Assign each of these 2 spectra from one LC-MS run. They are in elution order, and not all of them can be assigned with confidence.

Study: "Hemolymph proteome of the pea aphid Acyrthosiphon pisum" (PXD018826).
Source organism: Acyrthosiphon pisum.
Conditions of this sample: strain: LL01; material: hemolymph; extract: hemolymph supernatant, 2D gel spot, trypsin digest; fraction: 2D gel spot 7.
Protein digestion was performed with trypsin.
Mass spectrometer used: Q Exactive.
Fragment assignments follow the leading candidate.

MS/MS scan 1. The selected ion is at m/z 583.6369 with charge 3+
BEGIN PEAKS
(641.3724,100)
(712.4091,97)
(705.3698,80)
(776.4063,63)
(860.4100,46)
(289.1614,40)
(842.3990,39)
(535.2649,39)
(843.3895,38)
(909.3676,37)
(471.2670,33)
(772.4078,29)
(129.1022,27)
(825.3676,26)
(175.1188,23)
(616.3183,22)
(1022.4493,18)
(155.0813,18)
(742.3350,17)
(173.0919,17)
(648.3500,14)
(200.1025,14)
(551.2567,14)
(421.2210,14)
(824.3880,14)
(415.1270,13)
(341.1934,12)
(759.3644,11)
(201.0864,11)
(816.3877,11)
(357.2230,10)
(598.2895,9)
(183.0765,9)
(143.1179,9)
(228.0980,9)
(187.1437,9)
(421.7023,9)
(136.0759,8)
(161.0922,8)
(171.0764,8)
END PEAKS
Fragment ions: nothing assigned
Suggested sequence: not identified

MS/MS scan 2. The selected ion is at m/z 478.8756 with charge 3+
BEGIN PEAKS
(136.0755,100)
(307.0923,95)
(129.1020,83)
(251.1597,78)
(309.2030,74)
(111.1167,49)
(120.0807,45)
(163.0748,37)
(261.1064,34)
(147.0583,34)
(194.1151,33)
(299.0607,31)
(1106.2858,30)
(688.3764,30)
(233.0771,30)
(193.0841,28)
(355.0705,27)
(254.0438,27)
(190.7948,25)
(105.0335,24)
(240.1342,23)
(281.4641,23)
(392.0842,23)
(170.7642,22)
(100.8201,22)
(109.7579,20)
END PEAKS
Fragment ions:
m/z 129.1020: y1-H2O
m/z 136.0755: imm. Y
Suggested sequence: KPNEDYHSSDDK
Chance of being right: 50%